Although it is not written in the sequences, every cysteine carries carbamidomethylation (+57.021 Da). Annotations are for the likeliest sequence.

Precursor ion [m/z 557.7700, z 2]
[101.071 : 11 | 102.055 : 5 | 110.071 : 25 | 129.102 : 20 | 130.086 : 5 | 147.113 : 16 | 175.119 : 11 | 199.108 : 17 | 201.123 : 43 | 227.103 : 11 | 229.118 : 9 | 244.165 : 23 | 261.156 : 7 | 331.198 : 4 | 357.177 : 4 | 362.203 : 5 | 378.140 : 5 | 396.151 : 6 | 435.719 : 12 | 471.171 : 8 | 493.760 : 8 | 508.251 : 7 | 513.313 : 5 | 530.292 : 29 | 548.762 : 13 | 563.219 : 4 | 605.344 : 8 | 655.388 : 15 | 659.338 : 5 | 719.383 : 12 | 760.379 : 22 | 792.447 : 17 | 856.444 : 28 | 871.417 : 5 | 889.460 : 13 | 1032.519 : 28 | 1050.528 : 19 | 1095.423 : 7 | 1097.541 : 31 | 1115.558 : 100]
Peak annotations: 175.119 y1, 605.344 y5, 719.383 y6, 856.444 y7, 396.151 b3, 655.388 y6-64, 792.447 y7-64, 378.140 b3-18, 563.219 b5-18, 102.055 a1, 548.762 precursor-18^2, 110.071 immonium H
Rank 1: EEHNAVLM(+15.99)R [0.99]
Chemical formula: C45H75N15O16S | Intensity explained: 24% | Backbone bonds with an ion: 4 of 8 | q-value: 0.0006 | Residues whose order the peaks leave open: A5-M8

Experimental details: Source species: Nicotiana benthamiana. Conditions of this sample: material: leaf nuclear fractions and isolated Cajal bodies; extract: fluorescence-activated sorted nuclei and particles, crosslink reversed; method: label-free, Orbitrap Exploris 480, top20 HCD; pooled peak list. Proteolysis: trypsin. Peaks come from MaxQuant's processed lists, in which most multiply charged fragments are given as 1+.